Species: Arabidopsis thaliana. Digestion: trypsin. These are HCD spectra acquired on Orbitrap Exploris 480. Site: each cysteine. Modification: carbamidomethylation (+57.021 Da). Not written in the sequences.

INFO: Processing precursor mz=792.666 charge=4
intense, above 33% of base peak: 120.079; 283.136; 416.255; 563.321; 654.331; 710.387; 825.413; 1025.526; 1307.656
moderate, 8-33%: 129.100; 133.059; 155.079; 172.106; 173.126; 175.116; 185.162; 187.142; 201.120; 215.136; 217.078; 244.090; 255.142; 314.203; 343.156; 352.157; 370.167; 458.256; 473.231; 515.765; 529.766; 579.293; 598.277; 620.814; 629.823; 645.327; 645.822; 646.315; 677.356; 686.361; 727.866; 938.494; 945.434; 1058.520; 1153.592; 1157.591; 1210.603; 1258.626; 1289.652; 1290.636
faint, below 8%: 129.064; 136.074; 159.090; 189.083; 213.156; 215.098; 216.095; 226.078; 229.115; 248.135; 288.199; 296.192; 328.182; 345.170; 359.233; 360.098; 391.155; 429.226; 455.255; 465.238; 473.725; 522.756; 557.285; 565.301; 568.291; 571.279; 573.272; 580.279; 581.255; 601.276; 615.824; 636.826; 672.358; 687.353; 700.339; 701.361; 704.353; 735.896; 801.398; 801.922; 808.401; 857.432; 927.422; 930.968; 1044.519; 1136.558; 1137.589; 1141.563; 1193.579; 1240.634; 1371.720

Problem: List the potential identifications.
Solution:
#1 TDKIKDEDIVTLVDQFPGQSIDFFGALR | 99%

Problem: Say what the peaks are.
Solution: y1 = 175.116, y2 = 288.199, y3 = 359.233, y4 = 416.255, y5 = 563.321, y6 = 710.387, y7 = 825.413, y8 = 938.494, y9 = 1025.526, y10 = 1153.592, y11 = 1210.603, y12 = 1307.656, y12^2 = 654.331, y13^2 = 727.866, b2 = 217.078, b3 = 345.170, b4 = 458.256, b8 = 945.434, b9 = 1058.520, b9^2 = 529.766, b10 = 1157.591, b10^2 = 579.293, b11 = 1258.626, b11^2 = 629.823, b12 = 1371.720, b12^2 = 686.361, b13^2 = 735.896, b15^2 = 857.432, b16^2 = 930.968, y10-NH3 = 1136.558, y10-H2O^2 = 568.291, y11-NH3 = 1193.579, y12-H2O = 1289.652, y12-NH3 = 1290.636, y12-H2O^2 = 645.327, y12-NH3^2 = 645.822, b8-H2O = 927.422, b11-H2O = 1240.634, b11-H2O^2 = 620.814, b12-H2O^2 = 677.356, a2 = 189.083, internal-GA = 129.064, internal-PG = 155.079, internal-VT-CO = 173.126, internal-IV-CO = 185.162, internal-TL-CO = 187.142, internal-VT = 201.120, internal-IV = 213.156, internal-VD = 215.098, internal-TL = 215.136, internal-QS = 216.095, internal-DI = 229.115, internal-DQ = 244.090, internal-PGQ = 283.136, internal-IVT-H2O = 296.192, internal-IVT = 314.203, internal-DIV = 328.182, internal-VDQ = 343.156, internal-DED = 360.098, internal-PGQS = 370.167, internal-DQF = 391.155, internal-DIVT = 429.226, internal-PGQSID = 598.277, imm F = 120.079

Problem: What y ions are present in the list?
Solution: y1, y2, y3, y4, y5, y6, y7, y8, y9, y10, y11, y12 and y13.

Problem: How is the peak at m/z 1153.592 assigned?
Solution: The identity of the m/z 1153.592 peak is y10: the last 10 residues (QSIDFFGALR), charge 1+.

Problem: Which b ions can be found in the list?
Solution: b2, b3, b4, b8, b9, b10, b11, b12, b13, b15 and b16.

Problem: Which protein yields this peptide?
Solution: Ribulose bisphosphate carboxylase/oxygenase activase, chloroplastic (RCA, P10896), residues 322 to 349 (other genes whose proteins hold it: 1).